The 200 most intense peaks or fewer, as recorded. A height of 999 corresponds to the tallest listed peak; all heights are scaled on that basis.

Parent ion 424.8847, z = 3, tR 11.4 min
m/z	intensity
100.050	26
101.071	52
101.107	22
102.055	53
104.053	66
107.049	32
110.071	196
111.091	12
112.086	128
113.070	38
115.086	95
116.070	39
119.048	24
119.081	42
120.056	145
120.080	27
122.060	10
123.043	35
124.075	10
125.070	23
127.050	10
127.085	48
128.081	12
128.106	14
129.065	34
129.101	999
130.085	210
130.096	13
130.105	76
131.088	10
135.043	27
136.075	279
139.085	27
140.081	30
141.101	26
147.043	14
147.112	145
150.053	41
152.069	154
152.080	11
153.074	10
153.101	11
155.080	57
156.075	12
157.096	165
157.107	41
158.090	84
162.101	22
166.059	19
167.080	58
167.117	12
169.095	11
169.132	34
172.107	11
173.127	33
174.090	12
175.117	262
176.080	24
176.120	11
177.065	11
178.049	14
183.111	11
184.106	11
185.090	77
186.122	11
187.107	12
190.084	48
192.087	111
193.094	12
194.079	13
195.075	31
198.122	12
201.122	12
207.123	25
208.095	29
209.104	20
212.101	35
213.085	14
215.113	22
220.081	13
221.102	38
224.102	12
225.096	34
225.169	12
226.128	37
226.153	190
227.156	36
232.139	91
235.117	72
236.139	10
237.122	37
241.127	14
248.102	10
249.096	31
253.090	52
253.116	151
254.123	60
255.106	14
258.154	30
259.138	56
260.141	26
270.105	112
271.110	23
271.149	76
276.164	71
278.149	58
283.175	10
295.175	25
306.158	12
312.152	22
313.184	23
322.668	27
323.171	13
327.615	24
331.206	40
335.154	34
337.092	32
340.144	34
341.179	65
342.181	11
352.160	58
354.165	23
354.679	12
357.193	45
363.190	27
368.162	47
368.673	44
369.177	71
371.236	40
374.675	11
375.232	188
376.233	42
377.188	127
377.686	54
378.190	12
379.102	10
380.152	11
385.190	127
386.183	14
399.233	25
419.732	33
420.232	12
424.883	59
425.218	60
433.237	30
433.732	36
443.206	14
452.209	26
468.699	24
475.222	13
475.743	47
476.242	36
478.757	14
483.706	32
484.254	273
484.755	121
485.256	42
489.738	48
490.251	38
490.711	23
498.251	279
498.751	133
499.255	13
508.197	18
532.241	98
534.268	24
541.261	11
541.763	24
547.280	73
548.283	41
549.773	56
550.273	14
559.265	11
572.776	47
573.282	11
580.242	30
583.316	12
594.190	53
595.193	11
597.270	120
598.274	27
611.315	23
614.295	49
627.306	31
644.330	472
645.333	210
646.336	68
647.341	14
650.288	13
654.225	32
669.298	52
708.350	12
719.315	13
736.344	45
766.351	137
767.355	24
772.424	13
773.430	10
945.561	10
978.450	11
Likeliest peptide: RNNPDRLEMK
Posterior probability: 0.99
Mods: none
Molecular formula: C51H89N19O17S
Calculated monoisotopic mass: 1271.6405 Da
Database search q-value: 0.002
From protein: Large ribosomal subunit protein bL33B (rpmG2, P66233)
Residues: 29-38
Order taken from the database: R1-N2, P4-D5
Interpreted peaks: imm. K 101.107; imm. E 102.055; imm. M 104.053; imm. R-17 112.086; y1-18 129.101; y1-17 130.085; y1-18 13C 130.105; y1-17 13C 131.088; y1 147.112; y2-18 260.141; b2 271.149; y2 278.149; a3 357.193; b3-17 368.162; b6-17^2 368.673; b6^2 377.188; b3 385.190; precursor^3 424.883; precursor^3 13C 425.218; b7^2 433.732; b8-17^2 489.738; b8^2 498.251; b8^2 13C 498.751; b8^2 13C2 499.255; b5-17 580.242; b5 597.270; b5 13C 598.274; b6-17 736.344

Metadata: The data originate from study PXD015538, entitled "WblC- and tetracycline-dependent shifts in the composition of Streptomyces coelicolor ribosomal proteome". Taxonomy: Streptomyces coelicolor A3(2). Conditions of this sample: strain: A3(2); material: 70S ribosome fraction; genotype: wblC deletion mutant; treatment: tetracycline; dose: 0.25 µg/ml; time: 2 h. Protease used: trypsin. MS instrument: Q Exactive | fragmentation: HCD.